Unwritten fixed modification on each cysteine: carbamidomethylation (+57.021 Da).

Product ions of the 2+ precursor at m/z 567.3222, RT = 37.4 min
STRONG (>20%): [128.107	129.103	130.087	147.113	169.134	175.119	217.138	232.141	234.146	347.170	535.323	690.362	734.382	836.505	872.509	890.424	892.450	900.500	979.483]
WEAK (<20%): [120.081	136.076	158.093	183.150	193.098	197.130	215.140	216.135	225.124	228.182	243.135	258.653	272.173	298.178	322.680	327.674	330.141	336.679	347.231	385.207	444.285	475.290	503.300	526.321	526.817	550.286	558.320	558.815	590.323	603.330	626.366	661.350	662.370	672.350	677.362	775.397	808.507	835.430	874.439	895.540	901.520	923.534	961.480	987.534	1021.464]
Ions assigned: 147.113 is y1+ | 234.146 is y2+ | 347.231 is y3+ | 444.285 is y4+ | 603.330 is b5+ | 690.362 is b6+ | 900.500 is b8+ | 987.534 is b9+ | 129.103 is y1-H2O+ | 130.087 is y1-NH3+ | 216.135 is y2-H2O+ | 626.366 is b6-CH4SO+ | 672.350 is b6-H2O+ | 336.679 is b6-H2O++ | 385.207 is b7-H2O++ | 836.505 is b8-CH4SO+ | 923.534 is b9-CH4SO+ | 228.182 is a2+ | 662.370 is a6+ | 872.509 is a8+ | 535.323 is precursor-CH4SO++ | 558.320 is precursor-H2O++ | 558.815 is precursor-NH3++ | 298.178 is internal SPL
Sequence: RVLM[Oxidation]SSPLSK (near certain, 99%)
Formula: C48H88N14O15S; Calculated monoisotopic mass: 1132.6274 Da; Precursor error: +2.1 ppm; Intensity explained: 47%; Cleavages seen: 5 of 9; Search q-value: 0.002; Species: Bombyx mori; Observed mass: 1132.630 Da

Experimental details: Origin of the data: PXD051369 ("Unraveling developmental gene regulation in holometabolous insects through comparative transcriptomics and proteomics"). The material is from Bombyx mori. Experimental condition: material: whole animal; time: pupa, day 3 post-pupation; stage: pupa. Proteins were subjected to digestion with trypsin. Recorded with HCD fragmentation (instrument: Orbitrap Exploris 480).